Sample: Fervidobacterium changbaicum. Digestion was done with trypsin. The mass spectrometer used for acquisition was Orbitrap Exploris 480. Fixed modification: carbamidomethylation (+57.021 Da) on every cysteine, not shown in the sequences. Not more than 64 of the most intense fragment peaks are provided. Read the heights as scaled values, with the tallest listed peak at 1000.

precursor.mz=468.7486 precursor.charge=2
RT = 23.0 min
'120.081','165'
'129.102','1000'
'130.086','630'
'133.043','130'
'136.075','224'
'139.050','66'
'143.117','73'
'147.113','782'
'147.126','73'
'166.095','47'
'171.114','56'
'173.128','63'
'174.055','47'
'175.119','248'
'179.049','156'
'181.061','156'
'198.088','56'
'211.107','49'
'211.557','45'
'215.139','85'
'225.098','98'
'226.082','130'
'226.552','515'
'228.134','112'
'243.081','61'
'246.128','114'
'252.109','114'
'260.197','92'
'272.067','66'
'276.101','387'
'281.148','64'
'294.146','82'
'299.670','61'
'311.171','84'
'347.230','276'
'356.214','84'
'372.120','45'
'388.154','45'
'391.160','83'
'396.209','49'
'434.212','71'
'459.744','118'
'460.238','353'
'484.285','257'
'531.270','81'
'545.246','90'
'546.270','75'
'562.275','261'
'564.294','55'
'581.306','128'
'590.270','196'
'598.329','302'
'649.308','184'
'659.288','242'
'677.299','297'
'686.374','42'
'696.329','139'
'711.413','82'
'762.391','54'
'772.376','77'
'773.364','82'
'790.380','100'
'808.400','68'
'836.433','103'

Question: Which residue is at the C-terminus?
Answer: Lysine, i.e. K.

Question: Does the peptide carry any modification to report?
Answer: Yes: cyclisation to pyroglutamate on the N-terminus.

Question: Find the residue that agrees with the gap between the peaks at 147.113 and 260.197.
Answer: The gap is 113.084, which matches leucine or isoleucine (L/I), residue mass 113.084.

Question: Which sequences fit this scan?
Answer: [Gln->pyro-Glu]-QNLNHSLK
Posterior probability: 99%
Competing matches: -

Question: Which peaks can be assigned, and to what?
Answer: 129.102 -> y1-18; 130.086 -> y1-17; 147.113 -> y1; 198.088 -> a2; 225.098 -> internal-HS; 226.082 -> b2; 228.134 -> internal-NL; 252.109 -> internal-NH; 260.197 -> y2; 299.670 -> y5^2+; 311.171 -> a3; 347.230 -> y3; 356.214 -> y6^2+; 459.744 -> parent-18^2+; 460.238 -> parent-17^2+; 484.285 -> y4; 562.275 -> a5; 581.306 -> y5-17; 590.270 -> b5; 598.329 -> y5; 649.308 -> a6; 659.288 -> b6-18; 677.299 -> b6; 711.413 -> y6; 762.391 -> a7; 772.376 -> b7-18; 773.364 -> b7-17; 790.380 -> b7

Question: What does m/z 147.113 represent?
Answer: The m/z 147.113 peak is y1, meaning the last residue (K), charge 1+.

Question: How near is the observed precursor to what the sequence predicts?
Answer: The theoretical value, m/z 468.7485, yields a relative error of +0.2 ppm.